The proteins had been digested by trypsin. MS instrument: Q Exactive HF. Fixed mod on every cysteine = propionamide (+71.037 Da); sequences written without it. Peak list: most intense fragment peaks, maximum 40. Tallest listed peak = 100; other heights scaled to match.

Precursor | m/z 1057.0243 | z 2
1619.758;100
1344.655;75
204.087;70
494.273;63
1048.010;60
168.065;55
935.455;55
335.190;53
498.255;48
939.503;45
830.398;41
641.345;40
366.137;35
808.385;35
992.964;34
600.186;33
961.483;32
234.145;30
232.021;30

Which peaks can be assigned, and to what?
y2 = 234.145, y3 = 335.190, y4 = 498.255, y7 = 830.398, y12 = 1344.655, y14 = 1619.758, y16++ = 935.455, y17++ = 992.964, b4 = 494.273, b5 = 641.345, b8 = 939.503, b14++ = 808.385, parent-H2O++ = 1048.010

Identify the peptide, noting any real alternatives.
KDHIFQGLTQDQGFYTSK (confidence 99%)

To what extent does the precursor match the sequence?
The m/z calculates to 1057.0211, so the error is +3.0 ppm.